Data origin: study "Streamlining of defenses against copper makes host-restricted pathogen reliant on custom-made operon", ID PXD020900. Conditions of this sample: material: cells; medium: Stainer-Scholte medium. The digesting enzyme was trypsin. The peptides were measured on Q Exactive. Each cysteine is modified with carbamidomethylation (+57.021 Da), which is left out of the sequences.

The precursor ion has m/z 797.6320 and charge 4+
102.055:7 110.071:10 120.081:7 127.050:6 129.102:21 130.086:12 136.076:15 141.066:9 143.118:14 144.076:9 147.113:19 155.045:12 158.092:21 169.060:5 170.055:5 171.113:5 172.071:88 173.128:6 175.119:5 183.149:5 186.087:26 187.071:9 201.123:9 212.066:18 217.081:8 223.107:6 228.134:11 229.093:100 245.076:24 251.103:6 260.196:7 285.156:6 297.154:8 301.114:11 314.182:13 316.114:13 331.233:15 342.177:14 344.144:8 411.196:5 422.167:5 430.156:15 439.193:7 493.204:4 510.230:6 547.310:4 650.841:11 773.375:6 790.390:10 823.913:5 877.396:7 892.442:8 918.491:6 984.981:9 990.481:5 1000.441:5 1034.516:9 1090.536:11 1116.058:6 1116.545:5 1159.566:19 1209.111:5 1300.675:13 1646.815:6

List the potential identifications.
#1 NGGINADEVSYVNAHGTSTPLGDKNETDALK [firm]

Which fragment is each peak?
b3 at 229.09, b2 at 172.07, int. NA at 186.09, int. DE at 245.08, y1-18 at 129.10, int. NA-28 at 158.09, y1 at 147.11, y22^2 at 1159.57, b3-17 at 212.07, immonium Y at 136.08, y3 at 331.23, int. NADE at 430.16, b4 at 342.18, int. GI-28 at 143.12, int. ADE at 316.11, a4 at 314.18, y12 at 1300.68, b2-17 at 155.05, y1-17 at 130.09, int. IN at 228.13, y10 at 1090.54, int. NAD at 301.11, y12^2 at 650.84, immonium H at 110.07, y7 at 790.39, int. AD at 187.07, y20^2 at 1034.52, a2 at 144.08, y19^2 at 984.98, int. TD at 217.08, int. DEV at 344.14, y17^2 at 892.44, immonium E at 102.06, b5-17 at 439.19, y2 at 260.20, b6-17 at 510.23, y8 at 918.49, int. SY-28 at 223.11, y22^3 at 773.38, y21^2 at 1116.06, int. GIN at 285.16, int. SY at 251.10, y16 at 1646.82, int. GI at 171.11, y16^2 at 823.91, y23^2 at 1209.11, y5 at 547.31

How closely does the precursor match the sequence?
Compared with the calculated m/z (797.6339), the error amounts to -2.4 ppm.

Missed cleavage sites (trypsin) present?
1 missed, following K24.

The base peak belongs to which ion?
The peak at m/z 229.093 is assigned to b3, which represents the first 3 residues (NGG), charge 1+.